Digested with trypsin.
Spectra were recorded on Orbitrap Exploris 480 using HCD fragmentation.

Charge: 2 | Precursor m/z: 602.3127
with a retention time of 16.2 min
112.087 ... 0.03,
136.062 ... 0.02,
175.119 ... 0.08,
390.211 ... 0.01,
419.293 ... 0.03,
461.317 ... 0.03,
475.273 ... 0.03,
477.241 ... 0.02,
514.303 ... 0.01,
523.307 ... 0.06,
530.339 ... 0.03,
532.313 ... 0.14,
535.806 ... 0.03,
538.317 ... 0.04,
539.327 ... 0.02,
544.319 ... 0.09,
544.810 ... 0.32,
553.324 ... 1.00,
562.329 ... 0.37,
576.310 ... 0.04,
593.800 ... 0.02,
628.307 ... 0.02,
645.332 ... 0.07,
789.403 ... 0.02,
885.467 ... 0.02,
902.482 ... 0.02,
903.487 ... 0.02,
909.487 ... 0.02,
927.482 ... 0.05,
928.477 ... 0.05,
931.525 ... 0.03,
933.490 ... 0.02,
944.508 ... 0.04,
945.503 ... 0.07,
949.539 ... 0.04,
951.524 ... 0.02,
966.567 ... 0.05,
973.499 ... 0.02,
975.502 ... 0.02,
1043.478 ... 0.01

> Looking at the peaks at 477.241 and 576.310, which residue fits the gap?
That is a gap of 99.069, so it matches valine (V) (residue mass 99.068).

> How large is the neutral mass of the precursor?
Taking the proton mass 1.00728 off the m/z and then multiplying by 2 gives 1202.611 Da.

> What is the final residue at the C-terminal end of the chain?
R, arginine.

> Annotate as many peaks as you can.
p-H3PO4^2 (553.324); y1 (175.119); y6-H3PO4 (645.332); y5 (576.310); b1 (461.317); imm. R-NH3 (112.087); b6-H3PO4 (931.525); b2-H3PO4 (530.339); p-NH3^2 (593.800); y4 (477.241); y3 (390.211)

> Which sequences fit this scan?
(tmtpro)-RS(ph)VSSQR
Chance of being right: 99%

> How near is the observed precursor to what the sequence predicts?
Using the theoretical m/z of 602.3119, one obtains an error of +1.3 ppm.

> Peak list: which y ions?
y1, y3, y4 and y5.